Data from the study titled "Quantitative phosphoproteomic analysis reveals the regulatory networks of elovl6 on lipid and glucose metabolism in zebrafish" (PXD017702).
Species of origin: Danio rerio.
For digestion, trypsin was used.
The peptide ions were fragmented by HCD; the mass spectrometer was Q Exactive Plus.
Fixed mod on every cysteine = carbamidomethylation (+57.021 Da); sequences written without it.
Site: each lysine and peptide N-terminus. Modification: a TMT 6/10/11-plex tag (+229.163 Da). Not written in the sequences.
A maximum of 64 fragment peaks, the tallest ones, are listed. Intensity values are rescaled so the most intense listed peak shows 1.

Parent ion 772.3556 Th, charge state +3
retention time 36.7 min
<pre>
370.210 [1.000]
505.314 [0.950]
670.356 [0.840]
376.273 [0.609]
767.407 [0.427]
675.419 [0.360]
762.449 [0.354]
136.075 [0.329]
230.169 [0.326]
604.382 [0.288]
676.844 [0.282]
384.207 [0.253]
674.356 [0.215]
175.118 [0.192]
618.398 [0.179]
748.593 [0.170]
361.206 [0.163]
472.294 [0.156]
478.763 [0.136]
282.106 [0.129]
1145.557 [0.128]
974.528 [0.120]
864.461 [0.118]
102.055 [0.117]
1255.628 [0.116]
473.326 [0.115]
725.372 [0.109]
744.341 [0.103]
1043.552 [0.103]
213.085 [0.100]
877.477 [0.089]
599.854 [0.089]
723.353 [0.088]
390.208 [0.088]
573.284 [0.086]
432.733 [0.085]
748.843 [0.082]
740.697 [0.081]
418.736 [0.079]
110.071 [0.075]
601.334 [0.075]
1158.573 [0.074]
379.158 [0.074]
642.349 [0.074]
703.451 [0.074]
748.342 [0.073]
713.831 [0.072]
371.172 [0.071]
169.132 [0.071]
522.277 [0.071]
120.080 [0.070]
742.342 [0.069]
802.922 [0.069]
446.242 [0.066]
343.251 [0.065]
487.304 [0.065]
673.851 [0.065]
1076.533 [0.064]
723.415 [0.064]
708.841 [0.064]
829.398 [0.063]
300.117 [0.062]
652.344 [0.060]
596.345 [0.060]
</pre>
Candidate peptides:
1. LEES(+79.97)PPPDS(+79.97)PDSGIEK	very high, 99%
Intensity explained: 56% | Bond coverage: 10 of 15 | Organism: Danio rerio | Neutral mass: 2314.045 Da | Residues whose order the peaks leave open: S4-S9
Labelled peaks: 102.06: immonium E, 213.09: internal PD, 230.17: tag ion, 282.11: internal PDS-H2O, 300.12: internal PDS, 343.25: b1, 376.27: y1, 472.29: b2, 478.76: y7-H2O(2+), 487.30: y2-H2O, 505.31: y2, 522.28: y8-H3PO4(2+), 601.33: b3, 618.40: y3, 670.36: b4-H3PO4, 675.42: y4, 676.84: y11-H3PO4(2+), 725.37: y12-H3PO4(2+), 762.45: y5, 767.41: b5-H3PO4, 864.46: b6-H3PO4, 877.48: y6, 974.53: y7, 1043.55: y8-H3PO4, 1076.53: b8-H3PO4, 1158.57: y9-H3PO4, 1255.63: y10-H3PO4